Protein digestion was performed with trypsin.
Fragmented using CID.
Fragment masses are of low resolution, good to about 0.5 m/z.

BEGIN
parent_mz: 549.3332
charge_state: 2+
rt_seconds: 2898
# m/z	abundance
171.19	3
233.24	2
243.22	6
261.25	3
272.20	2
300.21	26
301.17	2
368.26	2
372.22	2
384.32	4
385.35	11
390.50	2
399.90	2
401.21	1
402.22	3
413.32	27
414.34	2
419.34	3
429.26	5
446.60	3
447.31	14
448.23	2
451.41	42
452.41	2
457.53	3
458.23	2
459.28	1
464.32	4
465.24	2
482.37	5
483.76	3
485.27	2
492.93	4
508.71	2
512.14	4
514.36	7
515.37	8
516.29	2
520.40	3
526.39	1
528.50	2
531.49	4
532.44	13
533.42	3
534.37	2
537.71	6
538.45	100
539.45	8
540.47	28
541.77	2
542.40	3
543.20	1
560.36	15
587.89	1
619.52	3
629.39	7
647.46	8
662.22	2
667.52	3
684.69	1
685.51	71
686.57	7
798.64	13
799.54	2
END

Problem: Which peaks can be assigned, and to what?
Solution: {"451.41": "y(1)", "538.45": "y(2)", "685.51": "y(3)", "798.64": "y(4)", "464.32": "y(5)^2", "171.19": "b(2)", "300.21": "b(3)", "413.32": "b(4)", "560.36": "b(5)", "647.46": "b(6)", "520.40": "y(2)-18", "667.52": "y(3)-18", "542.40": "b(5)-18", "629.39": "b(6)-18", "385.35": "a(4)", "532.44": "a(5)", "540.47": "precursor-18^2", "414.34": "b(4) isotope", "452.41": "y(1) isotope", "539.45": "y(2) isotope", "686.57": "y(3) isotope", "799.54": "y(4) isotope"}

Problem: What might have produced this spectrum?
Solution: IGELFSK(tmtpro)
Reliability: 0.99

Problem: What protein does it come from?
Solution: DNA-dependent protein kinase catalytic subunit (PRKDC, P78527), residues 149 to 155.

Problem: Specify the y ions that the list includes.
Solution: y1, y2, y3, y4 and y5.

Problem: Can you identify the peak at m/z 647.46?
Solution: The peak at m/z 647.46 is b(6): the first 6 residues (IGELFS), charge 1+.